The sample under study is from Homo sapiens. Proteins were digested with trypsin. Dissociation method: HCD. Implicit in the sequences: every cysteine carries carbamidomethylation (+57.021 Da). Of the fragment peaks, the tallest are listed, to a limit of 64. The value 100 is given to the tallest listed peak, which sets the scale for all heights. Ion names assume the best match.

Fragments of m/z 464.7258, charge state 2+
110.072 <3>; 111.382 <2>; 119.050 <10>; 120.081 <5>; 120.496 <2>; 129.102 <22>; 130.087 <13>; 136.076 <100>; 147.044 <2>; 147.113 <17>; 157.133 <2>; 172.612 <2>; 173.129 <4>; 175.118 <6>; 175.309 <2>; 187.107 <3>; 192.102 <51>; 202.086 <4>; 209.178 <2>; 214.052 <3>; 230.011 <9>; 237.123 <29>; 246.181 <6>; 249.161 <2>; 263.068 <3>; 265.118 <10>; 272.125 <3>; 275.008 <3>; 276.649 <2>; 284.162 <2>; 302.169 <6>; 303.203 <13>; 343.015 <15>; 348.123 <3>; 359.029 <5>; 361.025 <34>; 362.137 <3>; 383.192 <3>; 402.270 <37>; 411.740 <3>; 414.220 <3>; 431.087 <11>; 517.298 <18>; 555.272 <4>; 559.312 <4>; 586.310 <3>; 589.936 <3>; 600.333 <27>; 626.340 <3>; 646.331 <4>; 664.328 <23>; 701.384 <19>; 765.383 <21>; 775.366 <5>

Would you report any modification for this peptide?
Modified: yes (oxidation on M3).

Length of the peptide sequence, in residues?
8 residues.

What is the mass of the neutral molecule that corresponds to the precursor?
927.437 Da = 2 × (m/z − 1.00728).

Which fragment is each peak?
- 147.113: y1
- 246.181: y2
- 303.203: y3
- 402.270: y4
- 517.298: y5
- 664.328: y6
- 765.383: y7
- 383.192: y7^2+
- 265.118: b2
- 129.102: y1-18
- 130.087: y1-17
- 600.333: y6-64
- 646.331: y6-18
- 701.384: y7-64
- 237.123: a2
- 263.068: int(M(+15.99)D)
- 272.125: int(DVG)
- 362.137: int(M(+15.99)DV)
- 136.076: imm(Y)

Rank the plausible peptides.
1. YTM(+15.99)DVGVK, probability 99%

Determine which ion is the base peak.
mz=136.076; ion=imm(Y); description=the immonium ion of tyrosine